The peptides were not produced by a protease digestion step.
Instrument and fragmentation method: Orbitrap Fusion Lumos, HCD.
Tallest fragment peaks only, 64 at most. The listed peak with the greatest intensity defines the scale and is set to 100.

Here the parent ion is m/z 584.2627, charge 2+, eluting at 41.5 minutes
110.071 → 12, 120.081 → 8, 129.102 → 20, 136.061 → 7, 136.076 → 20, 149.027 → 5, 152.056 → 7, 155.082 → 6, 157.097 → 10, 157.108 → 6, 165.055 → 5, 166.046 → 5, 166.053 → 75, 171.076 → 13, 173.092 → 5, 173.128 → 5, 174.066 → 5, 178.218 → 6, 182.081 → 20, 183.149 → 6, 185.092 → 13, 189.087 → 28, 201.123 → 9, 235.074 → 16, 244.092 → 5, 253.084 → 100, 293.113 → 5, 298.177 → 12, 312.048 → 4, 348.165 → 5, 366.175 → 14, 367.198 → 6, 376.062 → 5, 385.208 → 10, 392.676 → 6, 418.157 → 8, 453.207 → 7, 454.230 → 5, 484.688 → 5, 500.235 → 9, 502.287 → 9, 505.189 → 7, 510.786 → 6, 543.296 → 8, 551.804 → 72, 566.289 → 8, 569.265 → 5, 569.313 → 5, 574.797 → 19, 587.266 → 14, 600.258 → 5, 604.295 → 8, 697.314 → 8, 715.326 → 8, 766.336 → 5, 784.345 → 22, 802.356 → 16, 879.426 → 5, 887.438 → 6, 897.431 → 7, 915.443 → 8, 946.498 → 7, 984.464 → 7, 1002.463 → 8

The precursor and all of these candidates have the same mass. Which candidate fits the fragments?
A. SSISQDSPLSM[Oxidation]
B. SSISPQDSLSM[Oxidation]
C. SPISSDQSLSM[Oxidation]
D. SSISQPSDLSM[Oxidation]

It is C, SPISSDQSLSM[Oxidation]. Count the b and y ions that match: 6 for A, 8 for B, 12 for C and 6 for D.

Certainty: 0.99
What each peak is: a2+ = 157.097; y1+ = 166.053; internal IS-CO = 173.128; b2+ = 185.092; y2-CH4SO+ = 189.087; internal IS = 201.123; y2-H2O+ = 235.074; internal DQ = 244.092; y2+ = 253.084; b3+ = 298.177; y3-H2O+ = 348.165; y3+ = 366.175; b4-H2O+ = 367.198; b4+ = 385.208; internal SSDQ = 418.157; y4+ = 453.207; b5-H2O+ = 454.230; internal PISSD = 500.235; b6-H2O+ = 569.265; b6+ = 587.266; b7-H2O+ = 697.314; b7+ = 715.326; b8-H2O+ = 784.345; b8+ = 802.356; b9-H2O+ = 897.431; b9+ = 915.443; b10-H2O+ = 984.464; b10+ = 1002.463